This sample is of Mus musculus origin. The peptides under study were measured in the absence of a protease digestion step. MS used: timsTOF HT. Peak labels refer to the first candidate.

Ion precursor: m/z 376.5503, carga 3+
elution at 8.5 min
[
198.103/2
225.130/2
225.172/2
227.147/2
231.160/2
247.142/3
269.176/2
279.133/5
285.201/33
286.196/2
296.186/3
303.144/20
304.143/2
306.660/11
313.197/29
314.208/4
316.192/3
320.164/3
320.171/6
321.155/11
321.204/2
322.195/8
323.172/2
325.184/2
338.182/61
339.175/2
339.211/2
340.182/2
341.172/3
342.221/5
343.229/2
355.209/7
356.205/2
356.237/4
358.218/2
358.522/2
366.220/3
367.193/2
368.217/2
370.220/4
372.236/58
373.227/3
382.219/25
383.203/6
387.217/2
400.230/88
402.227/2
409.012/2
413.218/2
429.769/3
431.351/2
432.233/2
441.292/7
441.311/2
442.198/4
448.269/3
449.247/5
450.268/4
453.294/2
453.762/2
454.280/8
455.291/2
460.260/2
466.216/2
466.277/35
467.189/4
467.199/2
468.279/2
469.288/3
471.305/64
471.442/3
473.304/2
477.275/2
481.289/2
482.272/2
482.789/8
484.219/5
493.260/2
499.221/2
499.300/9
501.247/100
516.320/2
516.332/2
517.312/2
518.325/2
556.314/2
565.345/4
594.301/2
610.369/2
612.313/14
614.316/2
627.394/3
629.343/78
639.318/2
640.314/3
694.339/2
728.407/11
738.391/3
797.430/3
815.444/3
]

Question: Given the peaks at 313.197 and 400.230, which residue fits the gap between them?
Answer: A difference of 87.033 is observed; it matches serine (S), residue mass 87.032.

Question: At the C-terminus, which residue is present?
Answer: Y, that is, tyrosine.

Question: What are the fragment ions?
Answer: 285.201 = a3, 306.660 = y4-NH3 2+, 313.197 = b3, 320.171 = y2-H2O, 321.155 = y2-NH3, 338.182 = y2, 372.236 = a4, 382.219 = b4-H2O, 383.203 = b4-NH3, 387.217 = b7-NH3 2+, 400.230 = b4, 448.269 = internal KYR, 449.247 = y7-NH3 2+, 471.305 = a5, 481.289 = b5-H2O, 482.272 = b5-NH3, 484.219 = y3-NH3, 499.300 = b5, 501.247 = y3, 610.369 = b6-NH3, 612.313 = y4-NH3, 627.394 = b6, 629.343 = y4, 728.407 = y5, 797.430 = y6-H2O, 815.444 = y6

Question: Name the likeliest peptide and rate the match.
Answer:
* RGVSVKYRY - 0.99